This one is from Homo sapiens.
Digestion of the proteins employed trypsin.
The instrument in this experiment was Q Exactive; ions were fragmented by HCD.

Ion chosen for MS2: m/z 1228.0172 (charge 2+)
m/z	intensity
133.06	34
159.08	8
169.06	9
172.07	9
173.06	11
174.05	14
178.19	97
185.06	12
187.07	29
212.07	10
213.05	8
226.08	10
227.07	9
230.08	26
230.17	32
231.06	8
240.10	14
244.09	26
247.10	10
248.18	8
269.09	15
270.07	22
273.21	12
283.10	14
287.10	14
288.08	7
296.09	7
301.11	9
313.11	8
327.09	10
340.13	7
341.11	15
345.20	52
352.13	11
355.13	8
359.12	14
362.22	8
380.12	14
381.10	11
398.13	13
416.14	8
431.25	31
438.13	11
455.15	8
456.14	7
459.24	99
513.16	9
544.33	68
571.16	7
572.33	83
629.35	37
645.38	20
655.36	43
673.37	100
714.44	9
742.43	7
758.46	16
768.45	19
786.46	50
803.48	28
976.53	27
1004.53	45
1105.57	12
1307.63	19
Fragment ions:
y1: 133.06
internal GE-CO: 159.08
internal GE-H2O: 169.06
internal GN: 172.07
internal DG: 173.06
internal GE: 187.07
y2-NH3: 230.08
intact tag: 230.17
internal DD: 231.06
internal DQ: 244.09
y2: 247.10
internal EGN-H2O: 283.10
y3-NH3: 287.10
internal DDG: 288.08
internal EGN: 301.11
b1: 345.20
internal QDD: 359.12
y4-NH3: 416.14
a2: 431.25
b2: 459.24
a3: 544.33
b3: 572.33
a4: 645.38
b4-H2O: 655.36
b4: 673.37
a5: 758.46
b5-H2O: 768.45
b5: 786.46
a6: 976.53
b6: 1004.53
b7: 1105.57
b9: 1307.63
ID: [TMT6plex]-DNLTLW[Dioxidation]TSDQQDDDGGEGNN
Reliability: very likely
Formula: C95[13C]4H148N27[15N]O45; Calculated monoisotopic mass: 2454.0258 Da; Precursor mass error: -2.4 ppm; Bond coverage: 10 of 19; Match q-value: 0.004; From protein: 14-3-3 protein gamma (YWHAG, P61981); Organism: Homo sapiens; Neutral mass: 2454.020 Da; Residues the ladder does not order: S8-D9, Q10-G18